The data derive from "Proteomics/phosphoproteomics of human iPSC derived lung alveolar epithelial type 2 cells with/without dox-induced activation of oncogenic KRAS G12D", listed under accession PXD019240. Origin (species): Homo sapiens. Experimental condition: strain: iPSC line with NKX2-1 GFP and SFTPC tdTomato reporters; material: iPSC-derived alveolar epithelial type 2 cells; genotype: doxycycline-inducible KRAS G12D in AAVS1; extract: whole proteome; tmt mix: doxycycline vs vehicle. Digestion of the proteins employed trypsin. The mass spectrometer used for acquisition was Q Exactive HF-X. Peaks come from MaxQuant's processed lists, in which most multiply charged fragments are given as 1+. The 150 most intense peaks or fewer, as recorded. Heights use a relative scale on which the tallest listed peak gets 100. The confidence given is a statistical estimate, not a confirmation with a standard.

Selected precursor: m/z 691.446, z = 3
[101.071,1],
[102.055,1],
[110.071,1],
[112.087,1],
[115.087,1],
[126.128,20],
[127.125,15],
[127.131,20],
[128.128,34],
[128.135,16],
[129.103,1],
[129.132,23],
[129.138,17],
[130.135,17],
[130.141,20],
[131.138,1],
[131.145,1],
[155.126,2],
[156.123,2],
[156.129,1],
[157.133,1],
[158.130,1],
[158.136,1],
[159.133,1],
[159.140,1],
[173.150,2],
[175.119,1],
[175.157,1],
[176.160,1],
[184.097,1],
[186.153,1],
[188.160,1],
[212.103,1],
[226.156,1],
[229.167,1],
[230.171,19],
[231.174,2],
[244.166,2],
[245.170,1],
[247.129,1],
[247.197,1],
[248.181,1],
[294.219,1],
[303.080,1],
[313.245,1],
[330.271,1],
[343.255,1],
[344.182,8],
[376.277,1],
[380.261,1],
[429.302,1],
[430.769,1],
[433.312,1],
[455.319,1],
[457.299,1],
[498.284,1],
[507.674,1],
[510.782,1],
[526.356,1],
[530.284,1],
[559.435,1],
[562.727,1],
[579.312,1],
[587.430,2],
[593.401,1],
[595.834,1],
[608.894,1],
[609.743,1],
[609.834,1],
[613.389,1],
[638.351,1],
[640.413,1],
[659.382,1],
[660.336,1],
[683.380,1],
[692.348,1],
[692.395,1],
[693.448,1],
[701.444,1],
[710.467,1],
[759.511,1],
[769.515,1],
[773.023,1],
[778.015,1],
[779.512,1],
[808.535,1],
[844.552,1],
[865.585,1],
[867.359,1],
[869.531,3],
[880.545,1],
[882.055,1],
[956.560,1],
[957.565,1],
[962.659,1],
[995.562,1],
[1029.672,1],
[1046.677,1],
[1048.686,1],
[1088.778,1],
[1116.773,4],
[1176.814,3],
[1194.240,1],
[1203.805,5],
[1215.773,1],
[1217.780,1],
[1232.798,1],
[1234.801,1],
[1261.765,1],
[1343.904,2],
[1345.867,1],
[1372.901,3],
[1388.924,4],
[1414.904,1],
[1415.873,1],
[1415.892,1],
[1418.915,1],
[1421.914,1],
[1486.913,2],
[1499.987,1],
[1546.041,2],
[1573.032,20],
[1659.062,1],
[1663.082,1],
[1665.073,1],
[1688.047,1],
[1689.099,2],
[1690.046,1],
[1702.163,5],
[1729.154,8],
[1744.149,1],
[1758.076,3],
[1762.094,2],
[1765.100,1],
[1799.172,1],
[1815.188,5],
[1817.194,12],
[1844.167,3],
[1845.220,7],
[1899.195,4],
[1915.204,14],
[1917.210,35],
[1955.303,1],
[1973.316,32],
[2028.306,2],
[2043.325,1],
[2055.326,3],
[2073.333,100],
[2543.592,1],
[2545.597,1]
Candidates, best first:
1. [TMT6plex]-K[TMT6plex]ATK[TMT6plex]SPAK[Succinyl]PK[TMT6plex] [35%]
Matched peaks: 126.128 [tag reporter]; 127.125 [tag reporter]; 127.131 [tag reporter]; 128.128 [tag reporter]; 128.135 [tag reporter]; 129.132 [tag reporter]; 129.138 [tag reporter]; 130.135 [tag reporter]; 130.141 [tag reporter]; 131.138 [tag reporter]; 131.145 [tag reporter]; 230.171 [intact tag]; 231.174 [intact tag isotope]; 294.219 [b1++]; 376.277 [y1]; 380.261 [b3++]; 455.319 [y2-H2O]; 559.435 [a1]; 587.430 [b1]; 593.401 [b5-H2O++]; 701.444 [y3]; 759.511 [b3]; 869.531 [y5]; 956.560 [y6]; 957.565 [y6 isotope]; 1088.778 [a4]; 1116.773 [b4]; 1203.805 [b5]